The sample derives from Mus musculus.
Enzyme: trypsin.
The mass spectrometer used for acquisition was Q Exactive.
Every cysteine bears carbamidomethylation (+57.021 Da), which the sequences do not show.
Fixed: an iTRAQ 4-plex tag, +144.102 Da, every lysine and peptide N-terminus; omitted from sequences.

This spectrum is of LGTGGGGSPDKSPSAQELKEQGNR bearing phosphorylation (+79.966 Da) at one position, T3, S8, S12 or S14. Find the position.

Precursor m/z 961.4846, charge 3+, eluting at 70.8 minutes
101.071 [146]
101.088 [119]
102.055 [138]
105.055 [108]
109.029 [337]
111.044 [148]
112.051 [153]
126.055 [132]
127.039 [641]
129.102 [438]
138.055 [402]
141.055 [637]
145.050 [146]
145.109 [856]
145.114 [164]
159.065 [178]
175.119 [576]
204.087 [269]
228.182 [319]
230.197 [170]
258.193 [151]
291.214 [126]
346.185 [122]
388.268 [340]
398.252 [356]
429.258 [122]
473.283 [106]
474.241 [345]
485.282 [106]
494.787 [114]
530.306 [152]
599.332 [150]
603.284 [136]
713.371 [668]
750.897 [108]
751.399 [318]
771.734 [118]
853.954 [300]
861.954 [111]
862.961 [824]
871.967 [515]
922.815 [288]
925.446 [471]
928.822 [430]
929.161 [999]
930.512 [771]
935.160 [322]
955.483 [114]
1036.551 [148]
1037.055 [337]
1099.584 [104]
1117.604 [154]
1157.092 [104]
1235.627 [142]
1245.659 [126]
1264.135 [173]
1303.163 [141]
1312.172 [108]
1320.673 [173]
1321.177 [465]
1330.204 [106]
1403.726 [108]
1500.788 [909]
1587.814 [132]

Compatible with y14^2 at 930.512, y16^2 at 1036.551 and y13 at 1587.814: S8. Not compatible: S12. Agreement with b4 at 473.283 and b5 at 530.306 is found for S8 but not for T3. y14^2 at 930.512, y16^2 at 1036.551 and y12 at 1500.788: consistent with S8, not with S14. The modified site is S8, giving LGTGGGGS(ph)PDKSPSAQELKEQGNR.

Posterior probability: 0.98
Identified fragments: 929.161 = precursor-H3PO4^3 M+1 | 1500.788 = y12 | 145.109 = intact tag | 930.512 = y14^2 | 713.371 = b8-H3PO4 | 175.119 = y1 | 925.446 = b10-H3PO4 | 928.822 = precursor-H3PO4^3 | 398.252 = b3-H2O | 474.241 = y4 | 388.268 = a3 | 1037.055 = y16^2 M+1 | 1264.135 = y23-H3PO4^2 | 230.197 = a1 | 1117.604 = y8 | 530.306 = b5 | 258.193 = b1 | 599.332 = b11-H3PO4^2 | 1036.551 = y16^2 | 101.071 = imm Q | 1235.627 = y22-H3PO4^2 | 102.055 = imm E | 603.284 = y5 | 1587.814 = y13 | 1245.659 = y9 | 346.185 = y3 | 955.483 = precursor-H2O^3 | 494.787 = y7^2 | 1403.726 = y11 | 750.897 = y12^2 | 473.283 = b4 | 485.282 = int PDK | 1099.584 = y8-H2O